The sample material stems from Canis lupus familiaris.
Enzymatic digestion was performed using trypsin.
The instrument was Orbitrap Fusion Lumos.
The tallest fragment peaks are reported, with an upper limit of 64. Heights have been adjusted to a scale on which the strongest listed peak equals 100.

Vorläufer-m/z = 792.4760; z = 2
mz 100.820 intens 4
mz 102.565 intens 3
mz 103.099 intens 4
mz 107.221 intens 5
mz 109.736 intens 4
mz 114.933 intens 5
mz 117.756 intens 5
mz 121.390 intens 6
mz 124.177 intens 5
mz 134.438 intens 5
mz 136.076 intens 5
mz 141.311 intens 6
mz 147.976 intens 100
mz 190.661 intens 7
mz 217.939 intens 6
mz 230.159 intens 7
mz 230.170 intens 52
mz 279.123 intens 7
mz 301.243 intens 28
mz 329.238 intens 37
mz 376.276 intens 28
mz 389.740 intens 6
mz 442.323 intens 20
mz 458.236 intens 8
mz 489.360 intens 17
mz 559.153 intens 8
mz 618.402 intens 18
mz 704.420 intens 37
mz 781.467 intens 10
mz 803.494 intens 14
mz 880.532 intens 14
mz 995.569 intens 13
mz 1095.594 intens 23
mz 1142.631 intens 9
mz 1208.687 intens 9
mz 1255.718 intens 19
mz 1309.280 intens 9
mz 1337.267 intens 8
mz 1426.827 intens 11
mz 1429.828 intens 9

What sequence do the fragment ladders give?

With a charge of 2+, the precursor at m/z 792.4760 amounts to 1582.937 Da as a neutral molecule.

Beginning at water plus a proton (19.018), read the y ions from the C-terminus:
y1 376.276: +357.258 = K(+229.16)
y2 489.360: +113.084 = L/I
y3 618.402: +129.042 = E
y4 781.467: +163.065 = Y
y5 880.532: +99.065 = V
y6 995.569: +115.037 = D
y7 1142.631: +147.062 = F
y8 1255.718: +113.087 = L/I
Taking the last y ion from MH+ leaves 328.23 = V with the terminal +229.16

b-ion series, N-terminus onward, starting at 1.007 (a proton):
b1 329.238: +328.231 = V with the terminal +229.16
b2 442.323: +113.085 = L/I
b4 704.420: +262.097 = a gap that could be D + F, or M + M
b5 803.494: +99.074 = V
b7 1095.594: +292.100 = a gap that could be E + Y
b8 1208.687: +113.093 = L/I
The whole peptide (MH+ - H2O) lies 357.25 above the last b ion, matching K(+229.16)

Spectrum assigned to [TMT6plex]-VLFDVYEIK[TMT6plex] (calc. 1582.938 Da). Caveat: nothing in these steps tells L from I.

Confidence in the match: 99%
Marked peaks:
m/z 136.076: imm Y
m/z 230.170: whole tag
m/z 301.243: a1
m/z 329.238: b1
m/z 376.276: y1
m/z 442.323: b2
m/z 489.360: y2
m/z 618.402: y3
m/z 704.420: b4
m/z 781.467: y4
m/z 803.494: b5
m/z 880.532: y5
m/z 995.569: y6
m/z 1095.594: b7
m/z 1142.631: y7
m/z 1208.687: b8
m/z 1255.718: y8